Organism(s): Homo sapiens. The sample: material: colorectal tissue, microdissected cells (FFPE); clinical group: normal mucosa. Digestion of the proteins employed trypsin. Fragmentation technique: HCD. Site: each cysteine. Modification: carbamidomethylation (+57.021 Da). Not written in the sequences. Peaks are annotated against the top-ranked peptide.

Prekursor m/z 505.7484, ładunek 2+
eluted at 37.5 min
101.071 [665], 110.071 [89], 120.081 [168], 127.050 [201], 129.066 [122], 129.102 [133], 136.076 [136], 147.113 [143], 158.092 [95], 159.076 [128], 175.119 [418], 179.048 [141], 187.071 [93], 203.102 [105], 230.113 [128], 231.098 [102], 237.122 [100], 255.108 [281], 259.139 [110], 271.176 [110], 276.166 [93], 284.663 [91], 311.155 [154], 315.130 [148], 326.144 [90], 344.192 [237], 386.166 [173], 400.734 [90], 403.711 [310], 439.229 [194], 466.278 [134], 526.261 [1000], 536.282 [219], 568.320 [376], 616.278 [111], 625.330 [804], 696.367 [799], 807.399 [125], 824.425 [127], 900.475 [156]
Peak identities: 175.119 (y1), 276.166 (y2), 439.229 (y3), 526.261 (y4), 625.330 (y5), 696.367 (y6), 824.425 (y7), 187.071 (b2), 315.130 (b3), 386.166 (b4), 158.092 (y1-NH3), 259.139 (y2-NH3), 807.399 (y7-NH3), 403.711 (y7-H2O²⁺), 159.076 (a2), 101.071 (imm(Q)), 136.076 (imm(Y))
Suggested sequence: (+42.01)-GSQAVSYTR
How sure: 0.99
Modifications: acetylation on the N-terminus; Formula: C42H67N13O16; Theoretical neutral mass: 1009.4829 Da; Intensity explained: 61%; Bond coverage: 7 of 8; Protein match: IgGFc-binding protein (FCGBP, Q9Y6R7); Neutral mass: 1009.482 Da